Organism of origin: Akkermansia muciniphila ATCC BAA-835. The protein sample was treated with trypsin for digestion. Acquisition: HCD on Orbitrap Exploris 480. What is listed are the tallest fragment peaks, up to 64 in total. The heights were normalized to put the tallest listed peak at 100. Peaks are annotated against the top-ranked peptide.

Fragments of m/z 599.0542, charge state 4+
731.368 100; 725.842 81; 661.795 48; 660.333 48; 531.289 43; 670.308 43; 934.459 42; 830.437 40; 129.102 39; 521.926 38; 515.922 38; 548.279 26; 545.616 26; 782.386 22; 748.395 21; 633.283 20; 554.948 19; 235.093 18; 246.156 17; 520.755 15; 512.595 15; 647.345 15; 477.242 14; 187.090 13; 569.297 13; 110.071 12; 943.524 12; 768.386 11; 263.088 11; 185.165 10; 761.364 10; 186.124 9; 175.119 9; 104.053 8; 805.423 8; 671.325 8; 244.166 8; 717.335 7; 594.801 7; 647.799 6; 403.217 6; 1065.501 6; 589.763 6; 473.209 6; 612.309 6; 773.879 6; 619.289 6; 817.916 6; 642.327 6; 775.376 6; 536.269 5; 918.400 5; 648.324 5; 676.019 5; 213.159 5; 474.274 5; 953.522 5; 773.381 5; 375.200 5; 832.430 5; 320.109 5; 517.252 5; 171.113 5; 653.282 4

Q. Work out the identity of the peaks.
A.
y7	731.368
b14²⁺	725.842
b13²⁺	661.795
y6	660.333
y5	531.289
y8	830.437
b15³⁺	521.926
b15²⁺	782.386
b12²⁺	633.283
b16³⁺	554.948
y2	246.156
y9	943.524
int LV-CO	185.165
int GK	186.124
y1	175.119
b14-NH3²⁺	717.335
parent-NH3⁴⁺	594.801
b11²⁺	589.763
b5	473.209
b15-H2O²⁺ 13C	773.879
y6-H2O	642.327
int LV	213.159
b15-H2O²⁺	773.381
y3	375.200
int VA	171.113
b13-NH3²⁺	653.282

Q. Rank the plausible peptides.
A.
#1 RGSGDRYGQNSSGKLVAEGVEAR (99%)
Probable second peptide in the scan: MMGETVAGSASR (2+, m/z 598.78): b2 263.088, b3 320.109, y5 477.242, y6 548.279, y7 647.345, y8 748.395, y10 934.459, y11 1065.501